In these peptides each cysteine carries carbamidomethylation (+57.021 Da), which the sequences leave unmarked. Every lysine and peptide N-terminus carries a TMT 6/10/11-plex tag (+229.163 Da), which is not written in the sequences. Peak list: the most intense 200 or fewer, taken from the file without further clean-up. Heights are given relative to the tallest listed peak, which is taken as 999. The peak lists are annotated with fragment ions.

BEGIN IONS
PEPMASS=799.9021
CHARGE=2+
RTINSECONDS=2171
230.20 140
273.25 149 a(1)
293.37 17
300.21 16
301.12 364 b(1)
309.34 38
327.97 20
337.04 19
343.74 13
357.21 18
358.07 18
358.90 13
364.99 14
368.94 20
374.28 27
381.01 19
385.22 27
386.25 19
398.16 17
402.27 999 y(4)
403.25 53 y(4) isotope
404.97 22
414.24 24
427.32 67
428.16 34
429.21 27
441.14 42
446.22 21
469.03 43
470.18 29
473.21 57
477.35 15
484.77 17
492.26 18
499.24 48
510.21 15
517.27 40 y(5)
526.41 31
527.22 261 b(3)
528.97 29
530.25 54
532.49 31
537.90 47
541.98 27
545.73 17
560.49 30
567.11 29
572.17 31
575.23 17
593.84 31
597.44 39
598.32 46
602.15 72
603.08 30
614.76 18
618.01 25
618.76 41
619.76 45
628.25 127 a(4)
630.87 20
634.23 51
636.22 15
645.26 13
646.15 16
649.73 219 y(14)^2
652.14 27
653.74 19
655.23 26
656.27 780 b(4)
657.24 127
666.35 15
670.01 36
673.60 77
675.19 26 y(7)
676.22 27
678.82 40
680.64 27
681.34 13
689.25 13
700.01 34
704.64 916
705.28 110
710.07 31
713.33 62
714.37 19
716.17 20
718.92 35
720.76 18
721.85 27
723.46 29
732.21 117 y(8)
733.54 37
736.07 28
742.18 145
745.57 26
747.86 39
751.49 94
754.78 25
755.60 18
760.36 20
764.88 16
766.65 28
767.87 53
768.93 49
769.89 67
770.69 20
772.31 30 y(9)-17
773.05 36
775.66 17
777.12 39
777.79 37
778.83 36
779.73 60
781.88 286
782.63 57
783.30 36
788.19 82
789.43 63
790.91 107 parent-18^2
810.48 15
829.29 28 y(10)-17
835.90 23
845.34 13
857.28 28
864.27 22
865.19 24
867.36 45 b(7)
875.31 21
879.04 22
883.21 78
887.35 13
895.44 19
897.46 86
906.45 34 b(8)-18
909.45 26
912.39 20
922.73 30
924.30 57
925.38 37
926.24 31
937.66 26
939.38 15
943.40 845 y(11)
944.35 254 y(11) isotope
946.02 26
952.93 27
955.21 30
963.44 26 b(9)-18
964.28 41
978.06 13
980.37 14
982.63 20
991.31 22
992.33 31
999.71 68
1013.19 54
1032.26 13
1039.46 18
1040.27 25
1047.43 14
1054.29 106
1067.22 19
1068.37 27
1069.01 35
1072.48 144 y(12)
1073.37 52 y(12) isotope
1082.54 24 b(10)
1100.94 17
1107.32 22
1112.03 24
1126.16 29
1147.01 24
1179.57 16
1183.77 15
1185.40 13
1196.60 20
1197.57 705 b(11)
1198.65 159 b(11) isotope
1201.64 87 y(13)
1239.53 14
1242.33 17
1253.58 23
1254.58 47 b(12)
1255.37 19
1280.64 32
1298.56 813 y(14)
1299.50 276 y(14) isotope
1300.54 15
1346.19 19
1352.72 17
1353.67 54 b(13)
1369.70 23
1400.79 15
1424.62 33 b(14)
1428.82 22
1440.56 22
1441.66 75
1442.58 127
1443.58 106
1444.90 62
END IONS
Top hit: APEEPGGGGTDGVAR
Reliability: 99%
Formula: C63[13C]4H108N19[15N]O25 | Monoisotopic mass: 1597.7899 Da | Mass error: -0.2 ppm | Matched intensity: 50% | Bonds covered: 11 of 14 | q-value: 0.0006 | Source protein: Kinesin-like protein KIF26A (KIF26A, Q9ULI4) | Protein positions: 964-978 | Taxon: Homo sapiens | Order not fixed by the main ion series: P5-G7, G9-T10

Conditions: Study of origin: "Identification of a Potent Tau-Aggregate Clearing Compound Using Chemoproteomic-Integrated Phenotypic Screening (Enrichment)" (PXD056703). Derived from Homo sapiens. Recorded for this sample: strain: SH-SY5Y; material: cell lysate; extract: streptavidin enrichment of probe-labelled proteins. The peptides come from proteins digested with trypsin. Instrument used: Orbitrap Fusion Lumos. Fragmentation used: CID. Low-resolution MS/MS; allow 0.5 m/z on fragment masses.